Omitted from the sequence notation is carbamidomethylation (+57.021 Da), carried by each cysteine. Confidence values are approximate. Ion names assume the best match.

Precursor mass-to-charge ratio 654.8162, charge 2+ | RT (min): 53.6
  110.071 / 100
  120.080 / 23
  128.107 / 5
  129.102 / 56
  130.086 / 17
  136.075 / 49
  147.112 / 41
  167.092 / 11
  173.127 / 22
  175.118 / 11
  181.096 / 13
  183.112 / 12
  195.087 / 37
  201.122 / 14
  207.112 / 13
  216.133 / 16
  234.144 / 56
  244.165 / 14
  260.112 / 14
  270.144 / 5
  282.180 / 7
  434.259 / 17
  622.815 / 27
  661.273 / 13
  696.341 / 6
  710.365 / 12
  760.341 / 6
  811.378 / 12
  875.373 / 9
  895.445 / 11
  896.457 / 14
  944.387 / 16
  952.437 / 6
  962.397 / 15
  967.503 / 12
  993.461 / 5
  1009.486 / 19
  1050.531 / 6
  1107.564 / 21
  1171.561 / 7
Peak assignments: 110.071 = imm H | 129.102 = y1-H2O | 234.144 = y2 | 147.112 = y1 | 195.087 = b2 | 622.815 = precursor-CH4SO++ | 120.080 = imm F | 173.127 = internal SL-CO | 1107.564 = y11-CH4SO | 130.086 = y1-NH3 | 434.259 = y4 | 944.387 = b9-H2O | 216.133 = y2-H2O | 962.397 = b9 | 201.122 = internal SL | 661.273 = b6 | 967.503 = y9 | 183.112 = internal SL-H2O | 167.092 = a2 | 875.373 = b8 | 1171.561 = y11 | 760.341 = b7 | 696.341 = b7-CH4SO
Likeliest peptide: HGM[Oxidation]ATFVDSLSK
ID confidence: confident, 99%
Formula: C56H89N15O19S; Mass error: -0.1 ppm; Matched intensity: 72%; Backbone bonds with an ion: 9 of 11; Organism: Mytilus edulis; Neutral mass: 1307.618 Da

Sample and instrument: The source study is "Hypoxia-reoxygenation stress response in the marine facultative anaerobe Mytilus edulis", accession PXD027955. The analysed material came from Mytilus edulis. Recorded for this sample: material: digestive gland mitochondria; extract: phosphoprotein enrichment; treatment: normoxic control. The protein sample was treated with trypsin for digestion. Instrument of acquisition: Q Exactive.